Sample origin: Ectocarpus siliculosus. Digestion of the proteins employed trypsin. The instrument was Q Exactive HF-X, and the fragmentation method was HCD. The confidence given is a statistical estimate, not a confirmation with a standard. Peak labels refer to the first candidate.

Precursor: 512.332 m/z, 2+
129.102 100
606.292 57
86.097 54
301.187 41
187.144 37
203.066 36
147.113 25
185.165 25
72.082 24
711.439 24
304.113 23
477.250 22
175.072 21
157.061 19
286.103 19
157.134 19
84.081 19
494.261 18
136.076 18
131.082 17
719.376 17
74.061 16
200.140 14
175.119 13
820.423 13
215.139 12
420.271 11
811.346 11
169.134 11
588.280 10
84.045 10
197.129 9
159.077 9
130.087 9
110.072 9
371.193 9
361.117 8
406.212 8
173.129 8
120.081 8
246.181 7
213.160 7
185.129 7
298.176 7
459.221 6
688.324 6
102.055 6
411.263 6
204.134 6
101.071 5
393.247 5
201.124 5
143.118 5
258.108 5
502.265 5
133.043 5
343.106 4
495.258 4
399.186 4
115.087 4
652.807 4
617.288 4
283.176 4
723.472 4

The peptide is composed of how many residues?
Peptide length = 10 residues.

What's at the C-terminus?
It is lysine (K).

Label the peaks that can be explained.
{"72.082": "immonium V", "74.061": "immonium T", "84.081": "immonium K-17", "86.097": "immonium L/I", "129.102": "y1-18", "130.087": "y1-17", "147.113": "y1", "157.134": "a2", "185.129": "b2", "204.134": "y2", "283.176": "y3-18", "298.176": "int(PVT)", "301.187": "y3", "393.247": "b4-17", "411.263": "y8-18^2", "420.271": "y8^2", "711.439": "y7", "723.472": "b7"}

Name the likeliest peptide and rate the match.
LAKPVTIPGK
Conf.: secure, 99%
Looks chimeric with: SDTIEAC[Carbamidomethyl]VK (2+), giving b2 203.066, y2 246.181, b3 304.113, y3 406.212, y4 477.250, y5 606.292, y6 719.376, y7 820.423